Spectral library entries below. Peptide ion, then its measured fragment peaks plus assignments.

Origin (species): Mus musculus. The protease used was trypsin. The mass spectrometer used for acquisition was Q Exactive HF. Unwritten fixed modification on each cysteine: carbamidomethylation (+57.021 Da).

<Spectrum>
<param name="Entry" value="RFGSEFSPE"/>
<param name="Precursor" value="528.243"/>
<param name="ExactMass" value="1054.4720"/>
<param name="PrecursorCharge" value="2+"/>
<mz>110.072 120.081 129.102 136.076 147.113 148.061 157.097 173.129 175.119 185.092 200.139 201.124 227.103 235.107 244.166 245.113 258.146 259.155 270.146 287.150 301.130 304.178 306.160 332.144 344.167 365.152 403.162 403.208 410.212 430.221 431.203 448.231 532.249 549.279 560.245 566.312 577.273 664.308 679.320 694.360 695.355 696.347 707.324 723.355 724.339 748.339 753.366 765.373 766.358 776.347 781.371 793.362 811.372 862.422 865.462</mz>
<relInt>68 204 72 74 35 43 35 36 45 36 32 19 33 76 39 1000 22 52 21 27 13 15 43 19 14 11 13 16 14 16 16 32 45 126 43 17 291 10 27 12 22 126 13 11 98 39 30 72 235 11 480 114 114 38 30</relInt>
<annotation>"" "imm F" "" "" "" "y1" "internal SP-CO" "" "" "internal SP" "" "" "y2-H2O" "internal FS" "" "y2" "" "" "" "b2-NH3" "" "b2" "" "y3" "b3-NH3" "" "" "" "" "b4-H2O" "b4-NH3" "b4" "" "a5" "b5-NH3" "" "b5" "" "" "" "" "a6" "b6-NH3" "" "b6" "" "" "" "" "" "" "b7-H2O" "b7" "" ""</annotation>
</Spectrum>
Posterior probability: 0.99

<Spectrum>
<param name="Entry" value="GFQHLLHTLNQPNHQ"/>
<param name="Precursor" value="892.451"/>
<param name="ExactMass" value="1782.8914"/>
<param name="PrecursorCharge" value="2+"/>
<mz>110.065 110.072 120.081 129.102 136.076 147.076 147.113 156.077 175.119 177.102 205.097 212.102 221.104 223.156 249.098 251.150 258.145 265.118 266.124 284.135 321.168 328.095 346.108 346.222 347.193 349.162 362.182 379.161 379.207 398.175 408.164 411.751 425.192 442.221 460.195 470.215 478.207 484.216 492.242 495.231 538.275 548.258 555.304 565.290 583.297 594.295 678.369 696.385 707.375 833.432 861.384 951.463 953.468 1029.569 1059.517 1071.503 1088.527 1161.616 1184.589</mz>
<relInt>69 1000 120 108 329 120 120 81 201 110 75 55 102 153 161 294 64 54 127 493 58 96 65 98 93 106 117 104 95 53 81 43 105 272 80 285 276 55 67 229 80 49 325 57 430 76 52 266 59 128 79 115 51 57 57 64 78 82 66</relInt>
<annotation>"" "imm H" "imm F" "" "" "y1" "" "" "" "a2" "b2" "internal PN" "" "internal HL-CO" "" "internal HL" "" "" "y2-H2O" "y2" "" "" "" "" "" "internal PNH" "" "" "internal QHL" "y3" "" "" "" "a4" "" "b4" "y4-NH3" "" "" "y4" "" "" "a5" "b5-H2O" "b5" "" "b6-H2O" "b6" "" "" "" "y8" "" "b9-H2O" "" "y9-NH3" "y9" "b10" "y10-NH3"</annotation>
</Spectrum>
Posterior probability: 0.99

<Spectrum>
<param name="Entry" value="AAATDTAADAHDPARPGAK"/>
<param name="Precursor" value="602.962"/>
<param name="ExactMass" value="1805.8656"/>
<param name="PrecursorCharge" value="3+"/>
<mz>110.072 115.087 129.102 143.082 145.097 155.081 169.097 173.092 181.108 199.071 209.103 214.118 217.082 226.119 244.129 253.093 258.109 270.108 275.171 288.119 300.119 315.166 318.129 324.129 325.199 341.146 359.156 371.156 372.224 389.168 412.180 430.191 439.157 442.192 460.202 510.194 513.231 528.324 567.787 568.320 581.232 625.300 628.256 678.408 679.389 682.279 683.356 696.415 696.538 802.379 811.445 832.904 891.442 898.355 948.503 1019.529 1019.540 1134.567 1205.579 1205.605 1276.634 1377.684 1492.709 1593.776</mz>
<relInt>110 310 59 431 59 54 65 88 34 51 46 95 89 44 48 96 47 81 19 43 53 24 26 85 72 22 25 33 107 26 16 17 35 30 19 38 17 23 28 230 37 30 18 20 71 45 21 1000 20 23 163 29 18 24 181 77 85 49 49 93 92 128 95 55</relInt>
<annotation>"imm H" "a2" "y1-H2O" "b2" "internal AT-CO" "internal PG" "internal PA" "internal AT" "internal AH-CO" "internal TD-H2O" "internal AH" "b3" "internal TD" "internal PGA" "internal AAT" "internal HD" "internal AAD" "internal ATD-H2O" "y3" "internal ATD" "internal TDT-H2O" "b4" "internal TDT" "internal DAH" "internal PAR" "" "internal AATD" "" "y4" "internal ATDT" "b5-H2O" "b5" "internal DAHD" "" "" "" "b6-H2O" "y5" "y11++" "" "" "" "" "" "y7-NH3" "" "" "y7" "" "" "y8" "y17++" "" "" "y9" "" "y10" "y11" "" "y12" "y13" "y14" "y15" "y16"</annotation>
</Spectrum>
Posterior probability: 0.99